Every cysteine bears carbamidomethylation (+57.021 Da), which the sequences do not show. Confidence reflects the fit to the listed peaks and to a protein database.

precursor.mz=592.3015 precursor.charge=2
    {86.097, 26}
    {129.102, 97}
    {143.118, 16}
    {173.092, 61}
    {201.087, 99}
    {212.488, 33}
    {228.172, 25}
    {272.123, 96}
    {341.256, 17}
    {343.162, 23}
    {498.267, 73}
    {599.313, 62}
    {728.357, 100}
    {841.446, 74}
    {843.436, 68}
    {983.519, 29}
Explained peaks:
498.267 → y4+
599.313 → y5+ +T
728.357 → y6+ +E
841.446 → y7+ +L
983.519 → y9+ +AA
201.087 → b2+ +AE
272.123 → b3+ +A
343.162 → b4+ +A
173.092 → a2+
86.097 → immonium L/I
What it could be:
#1 AEAALETPPER: very high
Calculated mass: 1182.5881 Da | Mass error: +0.3 ppm | Matched intensity: 72% | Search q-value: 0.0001 | Stretches of unproven order: A1-E2, P8-R11

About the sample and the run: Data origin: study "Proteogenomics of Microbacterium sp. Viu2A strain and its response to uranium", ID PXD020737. The sample was taken from Microbacterium sp. Experimental condition: strain: Viu2A. The protein sample was treated with trypsin for digestion. Instrument | Q Exactive HF.